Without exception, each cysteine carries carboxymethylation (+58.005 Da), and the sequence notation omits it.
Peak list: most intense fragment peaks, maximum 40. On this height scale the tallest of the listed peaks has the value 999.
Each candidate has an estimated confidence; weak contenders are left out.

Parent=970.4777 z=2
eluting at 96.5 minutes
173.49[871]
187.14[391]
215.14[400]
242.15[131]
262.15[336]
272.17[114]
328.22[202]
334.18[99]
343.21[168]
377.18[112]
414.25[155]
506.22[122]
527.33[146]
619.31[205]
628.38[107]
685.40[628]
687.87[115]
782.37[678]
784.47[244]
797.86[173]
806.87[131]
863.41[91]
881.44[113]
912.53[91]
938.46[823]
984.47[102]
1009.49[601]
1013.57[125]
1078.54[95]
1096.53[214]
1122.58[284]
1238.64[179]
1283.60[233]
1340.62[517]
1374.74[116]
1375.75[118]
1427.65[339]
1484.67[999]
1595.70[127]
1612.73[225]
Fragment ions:
m/z 262.15: y2
m/z 377.18: y3
m/z 506.22: y4
m/z 619.31: y5
m/z 782.37: y6
m/z 881.44: y7
m/z 938.46: y8
m/z 1009.49: y9
m/z 1122.58: y10
m/z 1283.60: y11
m/z 1340.62: y12
m/z 1427.65: y13
m/z 1484.67: y14
m/z 1612.73: y15
m/z 806.87: y15^2+
m/z 863.41: y16^2+
m/z 215.14: b2
m/z 328.22: b3
m/z 1595.70: y15-NH3
m/z 797.86: y15-H2O^2+
m/z 187.14: a2
m/z 242.15: int LQ
Peptide: TLLQGSGCLAGVYLEDSR
Chance of being right: 0.99
PTMs: only the fixed ones
Elemental formula: C82H134N22O30S
Share of listed intensity explained: 66%
Residues the ladder does not order: T1-L2, S17-R18

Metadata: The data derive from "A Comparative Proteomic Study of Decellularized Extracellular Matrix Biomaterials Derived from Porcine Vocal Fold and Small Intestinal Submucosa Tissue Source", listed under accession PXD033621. Organism(s): Sus scrofa. Sample conditions: material: vocal fold; treatment: decellularized. The proteins had been digested by trypsin. The instrument used was Orbitrap Fusion.